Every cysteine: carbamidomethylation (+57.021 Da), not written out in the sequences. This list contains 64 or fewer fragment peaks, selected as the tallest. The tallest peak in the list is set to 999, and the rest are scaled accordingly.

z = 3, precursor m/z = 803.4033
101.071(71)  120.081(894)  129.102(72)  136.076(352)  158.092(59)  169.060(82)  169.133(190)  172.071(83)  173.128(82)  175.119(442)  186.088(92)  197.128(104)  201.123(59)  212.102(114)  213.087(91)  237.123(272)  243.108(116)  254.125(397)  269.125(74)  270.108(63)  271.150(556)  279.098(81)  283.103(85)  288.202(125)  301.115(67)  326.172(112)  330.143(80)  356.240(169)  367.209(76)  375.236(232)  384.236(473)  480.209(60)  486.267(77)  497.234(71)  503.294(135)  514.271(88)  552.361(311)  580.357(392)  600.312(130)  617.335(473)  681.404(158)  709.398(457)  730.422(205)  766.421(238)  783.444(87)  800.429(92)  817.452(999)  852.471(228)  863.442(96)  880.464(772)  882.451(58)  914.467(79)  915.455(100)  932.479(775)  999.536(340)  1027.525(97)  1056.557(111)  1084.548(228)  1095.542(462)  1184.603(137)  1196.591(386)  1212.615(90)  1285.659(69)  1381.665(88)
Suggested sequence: NRIPVEGNFGQTYDSLNQSIR
Certainty: secure, 99%
Modified residues: none; Elemental formula: C103H162N32O35; Error: +0.0 ppm; Measured neutral mass: 2407.188 Da
Fragment ions: 817.452 y7, 120.081 Imm-F, 932.479 y8, 880.464 b8, 271.150 b2, 617.335 y5, 384.236 b3, 1095.542 y9, 709.398 b6, 175.119 y1, 254.125 b2-NH3, 580.357 b5, 1196.591 y10, 136.076 Imm-Y, 999.536 a9, 552.361 a5, 766.421 b7, 375.236 y3, 1084.548 b10, 852.471 a8, 730.422 y6, 169.133 int(PV-CO), 356.240 a3, 681.404 a6, 503.294 y4, 600.312 y5-NH3, 288.202 y2, 243.108 int(NQ), 326.172 int(PVE), 1056.557 a10, 197.128 int(PV), 915.455 y8-NH3, 1027.525 b9, 863.442 b8-NH3, 186.088 int(GQ), 800.429 y7-NH3, 1212.615 b11, 514.271 b9++, 1381.665 y12, 283.103 int(EGN-H2O), 172.071 int(GN), 173.128 int(SL-CO), 279.098 int(YD), 330.143 int(NQS), 914.467 y8-H2O, 486.267 y4-NH3, 367.209 b3-NH3, 497.234 int(PVEGN), 101.071 Imm-Q, 301.115 int(EGN), 201.123 int(SL), 158.092 y1-NH3

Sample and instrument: Fragmentation used: HCD. Material: synthetic peptides.